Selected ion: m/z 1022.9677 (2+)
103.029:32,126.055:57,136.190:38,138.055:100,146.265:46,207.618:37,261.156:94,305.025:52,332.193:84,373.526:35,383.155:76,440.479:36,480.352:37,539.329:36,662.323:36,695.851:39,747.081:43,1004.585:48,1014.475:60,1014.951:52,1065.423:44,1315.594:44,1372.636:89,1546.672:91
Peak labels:
261.156 y3 +GGK
332.193 y4 +A
662.323 y7 +MAQ
1315.594 y15
1372.636 y16 +G
1546.672 y17 +C[+71.0371]
383.155 b4-NH3
Plausible peptides:
- QAAEVC[+71.0371]GGGGGGRPDMAQAGGK: strong
From protein: Alanine--tRNA ligase (alaS, O34526)
Position in protein: 837-858
Protein's organism: Bacillus subtilis
Observed mass: 2043.921 Da

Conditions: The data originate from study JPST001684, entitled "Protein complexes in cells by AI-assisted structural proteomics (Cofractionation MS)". Taxon: Bacillus subtilis subsp. subtilis str. 168. The sample: strain: 168. The peptides result from digestion with trypsin. The instrument in this experiment was Q Exactive.